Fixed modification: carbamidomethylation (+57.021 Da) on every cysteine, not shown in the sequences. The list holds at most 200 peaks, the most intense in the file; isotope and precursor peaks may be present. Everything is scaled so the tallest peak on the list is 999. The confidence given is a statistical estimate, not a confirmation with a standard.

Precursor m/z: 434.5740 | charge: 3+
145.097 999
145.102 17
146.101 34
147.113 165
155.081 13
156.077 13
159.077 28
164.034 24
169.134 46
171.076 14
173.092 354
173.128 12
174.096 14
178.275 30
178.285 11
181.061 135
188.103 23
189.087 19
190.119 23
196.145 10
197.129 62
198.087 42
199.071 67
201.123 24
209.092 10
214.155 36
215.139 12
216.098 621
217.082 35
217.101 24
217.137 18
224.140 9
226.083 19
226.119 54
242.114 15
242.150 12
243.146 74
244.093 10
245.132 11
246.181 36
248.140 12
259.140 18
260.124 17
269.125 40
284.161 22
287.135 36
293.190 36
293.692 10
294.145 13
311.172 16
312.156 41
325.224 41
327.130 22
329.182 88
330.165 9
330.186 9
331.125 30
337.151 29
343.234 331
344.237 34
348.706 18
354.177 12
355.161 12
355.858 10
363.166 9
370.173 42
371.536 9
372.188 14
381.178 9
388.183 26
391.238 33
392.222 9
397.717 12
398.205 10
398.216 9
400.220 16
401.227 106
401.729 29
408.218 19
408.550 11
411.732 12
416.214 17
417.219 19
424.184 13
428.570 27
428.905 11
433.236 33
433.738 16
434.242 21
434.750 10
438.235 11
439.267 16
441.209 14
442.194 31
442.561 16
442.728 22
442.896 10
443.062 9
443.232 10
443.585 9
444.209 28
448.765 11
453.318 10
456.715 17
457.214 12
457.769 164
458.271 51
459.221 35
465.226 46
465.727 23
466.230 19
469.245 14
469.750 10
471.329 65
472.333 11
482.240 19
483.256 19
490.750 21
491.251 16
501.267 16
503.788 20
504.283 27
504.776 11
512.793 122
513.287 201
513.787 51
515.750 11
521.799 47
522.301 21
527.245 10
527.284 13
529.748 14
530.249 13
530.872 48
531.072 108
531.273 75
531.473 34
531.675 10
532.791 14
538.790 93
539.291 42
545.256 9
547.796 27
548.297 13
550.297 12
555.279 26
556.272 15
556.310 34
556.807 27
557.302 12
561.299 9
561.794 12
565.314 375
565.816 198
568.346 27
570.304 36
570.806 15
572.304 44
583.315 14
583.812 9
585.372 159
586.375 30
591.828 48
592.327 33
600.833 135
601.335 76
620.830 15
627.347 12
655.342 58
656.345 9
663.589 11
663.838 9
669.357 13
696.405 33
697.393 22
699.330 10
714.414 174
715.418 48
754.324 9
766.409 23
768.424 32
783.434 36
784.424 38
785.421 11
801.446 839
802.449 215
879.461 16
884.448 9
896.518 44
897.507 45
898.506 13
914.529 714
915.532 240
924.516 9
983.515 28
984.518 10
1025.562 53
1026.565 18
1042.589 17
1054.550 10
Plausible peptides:
* TASQLSENKPVK	very high, 99%
Mods: none; Molecular formula: C55H96N16O20; Monoisotopic mass: 1300.6987 Da; Mass error: +1.1 ppm; Share of listed intensity explained: 80%; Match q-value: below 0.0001; Protein's organism: Homo sapiens; Measured neutral mass: 1300.700 Da
Fragment annotation: 147.113 (y1); 246.181 (y2); 343.234 (y3); 471.329 (y4); 585.372 (y5); 293.190 (y5^2); 714.414 (y6); 801.446 (y7); 401.227 (y7^2); 914.529 (y8); 457.769 (y8^2); 1042.589 (y9); 521.799 (y9^2); 565.314 (y10^2); 600.833 (y11^2); 173.092 (b2); 260.124 (b3); 388.183 (b4); 501.267 (b5); 325.224 (y3-18); 453.318 (y4-18); 568.346 (y5-17); 696.405 (y6-18); 697.393 (y6-17); 348.706 (y6-18^2); 783.434 (y7-18); 784.424 (y7-17); 392.222 (y7-18^2); 896.518 (y8-18); 897.507 (y8-17); 448.765 (y8-18^2); 1025.562 (y9-17); 512.793 (y9-18^2); 513.287 (y9-17^2); 556.310 (y10-18^2); 591.828 (y11-18^2); 155.081 (b2-18); 242.114 (b3-18); 370.173 (b4-18); 483.256 (b5-18); 699.330 (b7-18); 145.097 (a2); 428.570 (parent-18^3); 159.077 (int(AS)); 169.134 (int(PV-28)); 173.128 (int(LS-28)); 188.103 (int(SQ-28)); 189.087 (int(SE-28)); 197.129 (int(PV)); 198.087 (int(SQ-18)); 199.071 (int(SE-18)); 201.123 (int(LS)); 214.155 (int(QL-28)); 216.098 (int(SQ)); 217.082 (int(SE)); 226.083 (int(EN-18)); 242.150 (int(QL)); 243.146 (int(NK)); 244.093 (int(EN)); 269.125 (int(ASQ-18)); 287.135 (int(ASQ)); 311.172 (int(SQL-18)); 312.156 (int(LSE-18)); 329.182 (int(SQL)); 330.165 (int(LSE)); 331.125 (int(SEN)); 354.177 (int(ENK-18)); 372.188 (int(ENK)); 400.220 (int(ASQL)); 416.214 (int(SQLS)); 439.267 (int(NKPV)); 444.209 (int(LSEN)); 459.221 (int(SENK)); 469.245 (int(ENKP)); 146.101 (a2+i); 174.096 (b2+i); 217.101 (int(SQ)+i); 293.692 (y5^2+i); 330.186 (int(SQL)+i); 344.237 (y3+i); 401.729 (y7^2+i); 428.905 (parent-18^3+i); 458.271 (y8^2+i); 472.333 (y4+i); 513.787 (y9-17^2+i); 522.301 (y9^2+i); 556.807 (y10-18^2+i); 565.816 (y10^2+i); 586.375 (y5+i); 592.327 (y11-18^2+i); 601.335 (y11^2+i); 715.418 (y6+i); 785.421 (y7-17+i); 802.449 (y7+i); 898.506 (y8-17+i); 915.532 (y8+i); 1026.565 (y9-17+i)

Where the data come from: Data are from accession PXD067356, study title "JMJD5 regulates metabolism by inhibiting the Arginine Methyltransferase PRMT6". Species listed for the study: Homo sapiens and Mus musculus. Recorded for this sample: genotype: JMJD5 wild type. The protease used was trypsin. Precursors were fragmented using HCD; instrument: Orbitrap Fusion Lumos.